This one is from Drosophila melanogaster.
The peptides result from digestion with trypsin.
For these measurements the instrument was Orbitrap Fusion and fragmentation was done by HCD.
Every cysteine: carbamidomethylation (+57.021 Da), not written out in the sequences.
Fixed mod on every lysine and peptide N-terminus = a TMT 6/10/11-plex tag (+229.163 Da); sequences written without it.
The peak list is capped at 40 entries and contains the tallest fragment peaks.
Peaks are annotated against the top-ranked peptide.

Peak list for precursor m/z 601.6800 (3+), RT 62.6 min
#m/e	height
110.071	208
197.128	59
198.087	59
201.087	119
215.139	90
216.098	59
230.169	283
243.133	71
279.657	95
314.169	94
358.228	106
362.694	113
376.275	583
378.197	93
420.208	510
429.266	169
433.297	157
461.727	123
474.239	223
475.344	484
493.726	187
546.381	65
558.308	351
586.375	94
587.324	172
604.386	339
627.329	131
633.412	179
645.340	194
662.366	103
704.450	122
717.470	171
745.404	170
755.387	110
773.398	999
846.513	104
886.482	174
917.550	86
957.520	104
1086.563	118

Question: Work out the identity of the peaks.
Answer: {"b5+": 773.398, "y1+": 376.275, "y2+": 475.344, "b3+": 558.308, "y3+": 604.386, "cleaved tag": 230.169, "b4+": 645.340, "b6+": 886.482, "y4+": 717.470, "a5+": 745.404, "b2+": 429.266, "b4-H2O+": 627.329, "int AE": 201.087, "b8+": 1086.563, "b5-H2O+": 755.387, "b1+": 358.228, "b7+": 957.520, "y5+": 846.513, "int IAE": 314.169, "y3-H2O+": 586.375, "int EL-CO": 215.139, "y6+": 917.550, "int EL": 243.133, "int SQ": 216.098, "int SQ-H2O": 198.087}

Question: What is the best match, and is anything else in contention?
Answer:
- QAESQIAELQ(+0.98)VK (99%)

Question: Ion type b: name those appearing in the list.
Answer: b1, b2, b3, b4, b5, b6, b7 and b8.

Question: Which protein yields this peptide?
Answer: Myosin heavy chain, non-muscle (zip, Q99323), residues 1340 to 1351 (shared; other genes: 1).

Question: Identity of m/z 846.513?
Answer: The peak at m/z 846.513 belongs to y5+, i.e. the last 5 residues (ELQVK), charge 1+.

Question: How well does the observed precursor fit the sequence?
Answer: m/z (calc) = 601.6803; error = -0.5 ppm.